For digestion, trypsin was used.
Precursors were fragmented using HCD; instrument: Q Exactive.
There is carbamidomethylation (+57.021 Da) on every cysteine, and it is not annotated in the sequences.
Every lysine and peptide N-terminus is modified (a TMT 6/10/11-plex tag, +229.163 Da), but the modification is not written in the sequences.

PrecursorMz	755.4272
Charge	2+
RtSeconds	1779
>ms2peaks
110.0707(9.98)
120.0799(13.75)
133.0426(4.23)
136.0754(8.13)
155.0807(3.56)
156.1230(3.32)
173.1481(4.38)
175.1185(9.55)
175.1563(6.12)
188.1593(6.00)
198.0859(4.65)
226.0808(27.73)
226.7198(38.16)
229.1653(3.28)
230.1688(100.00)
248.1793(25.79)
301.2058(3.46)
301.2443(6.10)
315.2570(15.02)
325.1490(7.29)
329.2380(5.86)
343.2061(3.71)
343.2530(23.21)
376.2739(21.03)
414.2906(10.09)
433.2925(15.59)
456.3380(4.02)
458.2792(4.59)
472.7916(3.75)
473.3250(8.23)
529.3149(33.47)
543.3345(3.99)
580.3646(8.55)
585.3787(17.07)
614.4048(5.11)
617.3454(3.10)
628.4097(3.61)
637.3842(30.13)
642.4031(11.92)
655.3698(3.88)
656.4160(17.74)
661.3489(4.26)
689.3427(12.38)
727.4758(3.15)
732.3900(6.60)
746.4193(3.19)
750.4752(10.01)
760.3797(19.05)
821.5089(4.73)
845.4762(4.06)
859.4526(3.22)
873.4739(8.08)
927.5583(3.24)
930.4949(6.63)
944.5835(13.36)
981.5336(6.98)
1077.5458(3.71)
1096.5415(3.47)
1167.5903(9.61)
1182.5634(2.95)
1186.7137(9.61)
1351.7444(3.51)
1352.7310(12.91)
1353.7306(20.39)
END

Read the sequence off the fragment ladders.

In neutral form, the 2+ precursor at m/z 755.4272 has a mass of 1508.840 Da.

Stepping through the y ions from the C-terminus, beginning from water plus a proton (19.018):
y1 376.2739: +357.2561 = K(+229.16)
y2 433.2925: +57.0186 = G
y3 580.3646: +147.0721 = F
y4 637.3842: +57.0196 = G
y5 750.4752: +113.0910 = L/I
y6 821.5089: +71.0337 = A
y7 981.5336: +160.0247 = C(+57.02)
y8 1096.5415: +115.0079 = D
y9 1167.5903: +71.0488 = A
Interval from the last y ion to the full peptide (MH+): 342.26 = L/I with the terminal +229.16

The b ladder begins at 1.007 (a proton) and is read from the N-terminus:
b1 343.2530: +342.2457 = L/I with the terminal +229.16
b2 414.2906: +71.0376 = A
b3 529.3149: +115.0243 = D
b4 689.3427: +160.0278 = C(+57.02)
b5 760.3797: +71.0370 = A
b6 873.4739: +113.0942 = L/I
b7 930.4949: +57.0210 = G
b8 1077.5458: +147.0509 = F
Whole peptide (MH+, less water) minus the last b ion: 414.29 = maybe G + K(+229.16); order not shown

The peptide in the match is LADCAIGFGK, at 1508.843 Da by calculation. These steps cannot tell L from I.

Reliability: 0.99
Peak identities: 376.2739 y1, 433.2925 y2, 580.3646 y3, 637.3842 y4, 750.4752 y5, 821.5089 y6, 981.5336 y7, 1096.5415 y8, 1167.5903 y9, 343.2530 b1, 414.2906 b2, 529.3149 b3, 689.3427 b4, 760.3797 b5, 873.4739 b6, 930.4949 b7, 1077.5458 b8, 315.2570 a1, 661.3489 a4, 732.3900 a5, 845.4762 a6, 746.4193 precursor-H2O(2+), 120.0799 imm(F), 133.0426 imm(C(cam)), 230.1688 tag ion